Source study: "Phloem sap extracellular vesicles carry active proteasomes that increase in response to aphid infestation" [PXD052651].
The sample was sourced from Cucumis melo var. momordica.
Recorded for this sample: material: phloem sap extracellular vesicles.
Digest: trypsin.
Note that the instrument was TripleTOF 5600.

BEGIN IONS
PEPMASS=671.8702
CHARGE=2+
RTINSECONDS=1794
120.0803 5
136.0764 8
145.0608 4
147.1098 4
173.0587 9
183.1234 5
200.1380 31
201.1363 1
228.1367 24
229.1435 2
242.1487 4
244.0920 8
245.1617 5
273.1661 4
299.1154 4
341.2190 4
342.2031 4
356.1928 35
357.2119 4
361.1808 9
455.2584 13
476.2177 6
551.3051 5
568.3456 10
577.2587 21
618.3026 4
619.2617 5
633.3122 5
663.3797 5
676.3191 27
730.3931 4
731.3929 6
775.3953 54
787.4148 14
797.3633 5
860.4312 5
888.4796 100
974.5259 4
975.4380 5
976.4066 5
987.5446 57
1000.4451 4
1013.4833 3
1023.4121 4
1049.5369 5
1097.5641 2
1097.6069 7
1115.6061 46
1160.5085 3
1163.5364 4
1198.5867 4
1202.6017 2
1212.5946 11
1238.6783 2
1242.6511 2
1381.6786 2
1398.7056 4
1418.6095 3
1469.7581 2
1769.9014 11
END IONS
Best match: NIQVIVVTDGER
Confidence: 99%
Mods: none
Chemical formula: C57H99N17O20
Monoisotopic mass: 1341.7252 Da
Precursor mass error: +0.5 ppm
Explained intensity: 69%
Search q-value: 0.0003
Neutral mass: 1341.726 Da
Stretches of unproven order: N1-I2, G10-R12
Labelled peaks: a2 (200.1380); b2 (228.1367); internal IQ (242.1487); internal IQV (341.2190); b3 (356.1928); y3 (361.1808); b4 (455.2584); y4 (476.2177); b5 (568.3456); y5 (577.2587); y6 (676.3191); y7 (775.3953); y8 (888.4796); y9 (987.5446); y10-H2O (1097.6069); y10 (1115.6061)